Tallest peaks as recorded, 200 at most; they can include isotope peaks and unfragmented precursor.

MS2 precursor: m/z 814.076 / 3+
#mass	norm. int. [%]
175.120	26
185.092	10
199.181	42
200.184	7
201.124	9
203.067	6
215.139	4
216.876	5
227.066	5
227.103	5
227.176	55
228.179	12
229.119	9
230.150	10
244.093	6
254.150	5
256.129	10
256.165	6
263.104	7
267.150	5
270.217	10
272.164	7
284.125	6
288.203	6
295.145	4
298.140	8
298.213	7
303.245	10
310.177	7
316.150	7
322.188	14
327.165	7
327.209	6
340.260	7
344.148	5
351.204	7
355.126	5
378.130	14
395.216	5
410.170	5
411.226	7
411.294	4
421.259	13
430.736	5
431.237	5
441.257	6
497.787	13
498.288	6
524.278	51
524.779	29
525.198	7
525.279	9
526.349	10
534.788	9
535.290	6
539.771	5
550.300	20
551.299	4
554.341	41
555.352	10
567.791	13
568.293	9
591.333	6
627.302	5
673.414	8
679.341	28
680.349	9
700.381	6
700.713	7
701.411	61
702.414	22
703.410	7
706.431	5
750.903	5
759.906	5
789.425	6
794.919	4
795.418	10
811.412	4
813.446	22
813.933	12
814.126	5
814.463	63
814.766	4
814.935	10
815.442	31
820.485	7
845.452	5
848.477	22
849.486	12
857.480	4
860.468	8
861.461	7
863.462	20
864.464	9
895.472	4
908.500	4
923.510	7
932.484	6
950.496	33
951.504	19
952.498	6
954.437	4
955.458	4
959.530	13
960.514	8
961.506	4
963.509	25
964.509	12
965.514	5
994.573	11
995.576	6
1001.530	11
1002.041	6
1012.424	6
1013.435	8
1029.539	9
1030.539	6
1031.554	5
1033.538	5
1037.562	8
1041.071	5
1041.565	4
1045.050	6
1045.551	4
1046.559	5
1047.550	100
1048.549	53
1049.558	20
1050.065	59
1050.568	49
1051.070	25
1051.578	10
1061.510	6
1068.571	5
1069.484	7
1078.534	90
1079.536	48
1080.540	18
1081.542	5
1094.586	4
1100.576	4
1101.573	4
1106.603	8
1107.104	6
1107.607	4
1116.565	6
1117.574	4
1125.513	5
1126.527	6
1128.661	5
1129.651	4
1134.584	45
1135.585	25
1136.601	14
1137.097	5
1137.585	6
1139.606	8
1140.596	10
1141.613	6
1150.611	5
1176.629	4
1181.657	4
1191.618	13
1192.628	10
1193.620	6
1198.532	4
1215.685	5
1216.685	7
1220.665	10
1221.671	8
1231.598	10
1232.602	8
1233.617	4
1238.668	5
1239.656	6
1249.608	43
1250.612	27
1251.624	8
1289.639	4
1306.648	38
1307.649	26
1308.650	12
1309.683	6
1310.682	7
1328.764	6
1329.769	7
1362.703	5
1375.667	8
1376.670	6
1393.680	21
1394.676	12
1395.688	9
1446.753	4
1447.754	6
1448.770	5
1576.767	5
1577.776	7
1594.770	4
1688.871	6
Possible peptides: {"RGIGGIFFDDLDSPSK[+56.0262]EEVFR": "90%"}
PTMs: propionylation on K16
Elemental formula: C110H166N28O35
Cleavages seen: 16 of 20
Protein: Oxygen-dependent coproporphyrinogen-III oxidase, mitochondrial (CPOX, P36551)
Protein positions: 332-352
Taxon: Homo sapiens
Order not fixed by the main ion series: R1-G5
Peak annotations: 175.120 y1; 322.188 y2; 421.259 y3; 550.300 y4; 679.341 y5; 863.462 y6; 950.496 y7; 1047.550 y8; 524.278 y8 2+; 1134.584 y9; 567.791 y9 2+; 1249.608 y10; 1362.703 y11; 441.257 b5; 554.341 b6; 701.411 b7; 351.204 b7 2+; 848.477 b8; 963.509 b9; 1078.534 b10; 539.771 b10 2+; 1191.618 b11; 1306.648 b12; 1393.680 b13; 1577.776 b15; 845.452 y6-H2O; 932.484 y7-H2O; 1029.539 y8-H2O; 1116.565 y9-H2O; 1231.598 y10-H2O; 1061.510 b10-NH3; 1375.667 b13-H2O; 526.349 a6; 673.414 a7; 820.485 a8; 185.092 internal SP; 201.124 internal DL-CO; 203.067 internal DS; 229.119 internal DL; 263.104 internal FD; 267.150 internal FF-CO; 295.145 internal FF; 298.140 internal LDS-H2O; 316.150 internal LDS; 344.148 internal DDL; 378.130 internal FDD; 410.170 internal FFD; 525.198 internal FFDD; 627.302 internal PSK[+56.0262]EE; 524.779 y8 2+ 13C; 525.279 y8 2+ 13C2; 551.299 y4 13C; 568.293 y9 2+ 13C; 680.349 y5 13C; 702.414 b7 13C; 849.486 b8 13C; 864.464 y6 13C; 951.504 y7 13C; 964.509 b9 13C; 965.514 b9 13C2; 1030.539 y8-H2O 13C; 1048.549 y8 13C; 1049.558 y8 13C2; 1079.536 b10 13C; 1080.540 b10 13C2; 1081.542 b10 13C3; 1117.574 y9-H2O 13C; 1135.585 y9 13C; 1192.628 b11 13C; 1232.602 y10-H2O 13C; 1250.612 y10 13C; 1251.624 y10 13C2; 1307.649 b12 13C; 1308.650 b12 13C2; 1376.670 b13-H2O 13C; 1394.676 b13 13C; 1395.688 b13 13C2

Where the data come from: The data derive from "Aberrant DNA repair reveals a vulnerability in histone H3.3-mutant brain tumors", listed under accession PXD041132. In terms of species, the sample is from Homo sapiens. Sample conditions: strain: U2OS; material: cells (histone gel bands from total extract). Protease used: trypsin. Acquisition details: instrument Q Exactive HF, fragmentation HCD.